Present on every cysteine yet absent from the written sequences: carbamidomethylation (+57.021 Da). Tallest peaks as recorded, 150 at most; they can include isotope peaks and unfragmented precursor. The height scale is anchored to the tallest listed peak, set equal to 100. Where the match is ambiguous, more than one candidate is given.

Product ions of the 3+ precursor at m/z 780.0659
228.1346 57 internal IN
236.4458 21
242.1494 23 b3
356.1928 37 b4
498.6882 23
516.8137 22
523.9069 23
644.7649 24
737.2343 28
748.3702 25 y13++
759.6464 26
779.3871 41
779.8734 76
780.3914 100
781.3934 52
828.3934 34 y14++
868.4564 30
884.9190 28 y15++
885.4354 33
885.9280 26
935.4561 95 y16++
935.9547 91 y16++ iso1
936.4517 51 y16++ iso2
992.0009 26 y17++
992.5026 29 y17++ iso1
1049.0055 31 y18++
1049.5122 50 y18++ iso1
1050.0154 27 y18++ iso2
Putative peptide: GAINITICNIDHQNKADAEIK
ID confidence: 0.90
Calculated mass: 2337.1747 Da; Matched intensity: 54%; Backbone bonds with an ion: 6 of 20; Source protein: non-reducing end alpha-L-arabinofuranosidase (BATR1942_12015, A0ABM5LZJ5); Residues: 410-430

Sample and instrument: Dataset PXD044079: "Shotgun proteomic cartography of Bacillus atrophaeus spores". The sample was obtained from Bacillus atrophaeus ATCC 9372. Conditions of this sample: strain: ATCC 9372; material: spores; extract: SDS-PAGE single band, trypsin digest. The proteins underwent trypsin digestion. Instrument: Q Exactive HF.